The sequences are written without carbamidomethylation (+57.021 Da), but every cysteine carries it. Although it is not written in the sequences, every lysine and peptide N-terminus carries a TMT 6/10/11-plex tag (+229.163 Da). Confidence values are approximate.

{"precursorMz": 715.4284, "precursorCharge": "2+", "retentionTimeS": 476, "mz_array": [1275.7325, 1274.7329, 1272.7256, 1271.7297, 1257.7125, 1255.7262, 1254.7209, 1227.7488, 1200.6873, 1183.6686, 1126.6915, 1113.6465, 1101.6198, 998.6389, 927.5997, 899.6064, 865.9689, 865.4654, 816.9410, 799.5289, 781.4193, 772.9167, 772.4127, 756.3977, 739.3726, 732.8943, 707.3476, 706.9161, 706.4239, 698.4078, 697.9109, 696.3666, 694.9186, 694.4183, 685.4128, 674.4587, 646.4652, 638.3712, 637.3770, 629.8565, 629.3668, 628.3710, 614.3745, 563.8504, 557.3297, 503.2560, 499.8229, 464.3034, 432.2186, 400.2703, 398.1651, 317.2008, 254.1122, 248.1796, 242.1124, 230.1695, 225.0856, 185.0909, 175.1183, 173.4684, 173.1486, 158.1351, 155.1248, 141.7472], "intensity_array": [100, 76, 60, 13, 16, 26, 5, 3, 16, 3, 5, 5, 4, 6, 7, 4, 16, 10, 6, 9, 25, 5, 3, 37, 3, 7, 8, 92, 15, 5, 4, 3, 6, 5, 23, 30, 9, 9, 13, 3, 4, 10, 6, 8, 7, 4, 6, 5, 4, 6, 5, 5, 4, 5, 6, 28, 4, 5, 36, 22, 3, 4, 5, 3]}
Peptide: SKPGVAQER
P(correct): 98%
Modifications: only the fixed ones | Formula: C56[13C]8H110N16[15N]2O18 | Mass error: -2.2 ppm | Cleavages seen: 6 of 8 | Organism: Chaetomium thermophilum | Neutral mass: 1428.842 Da
Peaks accounted for: 175.12 is y1, 432.22 is y3, 503.26 is y4, 756.40 is y7, 1113.65 is y8, 557.33 is y8^2, 317.20 is b1, 674.46 is b2, 927.60 is b5, 464.30 is b5^2, 998.64 is b6, 499.82 is b6^2, 1126.69 is b7, 563.85 is b7^2, 1255.73 is b8, 628.37 is b8^2, 739.37 is y7-NH3, 646.47 is a2, 899.61 is a5, 1227.75 is a8, 706.42 is precursor-H2O^2, 706.92 is precursor-NH3^2, 230.17 is whole tag

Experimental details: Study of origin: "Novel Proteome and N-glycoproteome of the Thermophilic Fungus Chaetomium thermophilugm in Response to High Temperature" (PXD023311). The sample was prepared from Thermochaetoides thermophila. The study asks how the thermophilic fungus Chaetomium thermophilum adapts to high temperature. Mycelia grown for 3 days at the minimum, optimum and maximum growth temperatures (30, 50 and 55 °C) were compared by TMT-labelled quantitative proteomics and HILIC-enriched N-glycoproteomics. Sample details: strain: CGMCC 3.17990; material: mycelium; medium: CCM medium; time: 3 days growth; temperature: 30, 50 and 55 °C mixed in one TMT set; fraction: 11. The proteins underwent trypsin digestion. MS instrument: Q Exactive Plus | fragmentation: HCD.